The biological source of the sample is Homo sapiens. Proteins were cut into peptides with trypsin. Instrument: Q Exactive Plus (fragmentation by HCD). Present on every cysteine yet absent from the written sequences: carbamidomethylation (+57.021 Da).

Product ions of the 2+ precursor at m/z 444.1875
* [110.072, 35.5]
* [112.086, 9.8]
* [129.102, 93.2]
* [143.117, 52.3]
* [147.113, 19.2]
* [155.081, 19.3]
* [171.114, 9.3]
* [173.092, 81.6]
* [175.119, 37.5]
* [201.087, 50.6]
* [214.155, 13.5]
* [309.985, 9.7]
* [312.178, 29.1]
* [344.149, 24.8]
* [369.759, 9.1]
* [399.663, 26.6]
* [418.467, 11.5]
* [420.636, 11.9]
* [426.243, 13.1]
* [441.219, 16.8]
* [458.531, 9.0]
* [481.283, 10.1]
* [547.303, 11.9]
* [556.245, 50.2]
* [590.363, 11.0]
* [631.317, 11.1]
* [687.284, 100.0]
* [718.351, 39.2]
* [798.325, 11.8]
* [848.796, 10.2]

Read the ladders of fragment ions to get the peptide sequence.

Precursor m/z 444.1875 at 2+ works out to 886.360 Da neutral mass.

y series, read from the C-terminus, starting from water plus a proton (19.018):
y1 175.119: +156.101 = R
y2 312.178: +137.059 = H
y3 441.219: +129.041 = E
y4 556.245: +115.026 = D
y5 687.284: +131.039 = M
The last y ion falls 200.08 short of MH+, which corresponds to a mass that would fit A + E

Result: [200.08]MDEHR, incomplete where a mass is shown.

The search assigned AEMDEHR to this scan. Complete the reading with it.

200.08 = AE (calculated 200.080)
Calculated mass 886.360 Da; observed 886.360 Da.

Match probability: 99%
Matched peaks: imm H at 110.072 | imm R-NH3 at 112.086 | a2 at 173.092 | y1 at 175.119 | b2 at 201.087 | y2 at 312.178 | y5²⁺ at 344.149 | y6-H2O²⁺ at 399.663 | y3 at 441.219 | y4 at 556.245 | y5 at 687.284 | y6-H2O at 798.325